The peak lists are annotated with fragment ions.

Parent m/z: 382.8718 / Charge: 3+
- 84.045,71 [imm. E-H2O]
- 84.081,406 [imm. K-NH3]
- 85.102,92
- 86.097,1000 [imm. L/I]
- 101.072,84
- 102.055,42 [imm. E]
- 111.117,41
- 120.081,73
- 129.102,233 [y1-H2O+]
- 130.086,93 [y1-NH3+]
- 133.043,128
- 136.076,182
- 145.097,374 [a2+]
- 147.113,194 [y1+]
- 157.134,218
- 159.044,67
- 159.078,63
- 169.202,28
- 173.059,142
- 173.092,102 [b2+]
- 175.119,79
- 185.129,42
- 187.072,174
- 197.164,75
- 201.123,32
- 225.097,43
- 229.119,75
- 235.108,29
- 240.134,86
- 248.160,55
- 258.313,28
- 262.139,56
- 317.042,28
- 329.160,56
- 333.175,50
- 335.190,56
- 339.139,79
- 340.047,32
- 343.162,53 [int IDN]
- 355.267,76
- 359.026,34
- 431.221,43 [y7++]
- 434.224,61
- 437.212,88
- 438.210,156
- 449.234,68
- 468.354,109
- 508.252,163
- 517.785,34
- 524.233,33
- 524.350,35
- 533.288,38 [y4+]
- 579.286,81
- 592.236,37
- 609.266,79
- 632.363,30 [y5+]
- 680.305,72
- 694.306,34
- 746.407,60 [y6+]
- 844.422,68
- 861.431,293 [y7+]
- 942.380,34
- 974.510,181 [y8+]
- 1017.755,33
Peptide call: TAIDNVEKEK
Reliability: very high
Modified residues: none
Formula: C48H83N13O19
Calculated monoisotopic mass: 1145.5928 Da
Share of listed intensity explained: 48%
Measured neutral mass: 1145.594 Da
Residues whose order the peaks leave open: T1-A2, E7-E9

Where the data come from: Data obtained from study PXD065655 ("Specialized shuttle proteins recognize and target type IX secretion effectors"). The material is from Flavobacterium johnsoniae. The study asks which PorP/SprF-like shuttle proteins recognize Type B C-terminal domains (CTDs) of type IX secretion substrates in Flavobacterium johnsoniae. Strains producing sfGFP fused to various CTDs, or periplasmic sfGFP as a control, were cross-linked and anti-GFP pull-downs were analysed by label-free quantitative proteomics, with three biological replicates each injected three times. Conditions of this sample: strain: CJ1827 (streptomycin-resistant derivative of ATCC 17061); material: cell lysate; medium: Casitone Yeast Extract (CYE); extract: anti-GFP co-immunoprecipitation after DSSO cross-linking. The digest was prepared with trypsin. Recorded on Q Exactive Plus. Fragment m/z values are singly charged equivalents where a charge could be assigned, and as recorded otherwise.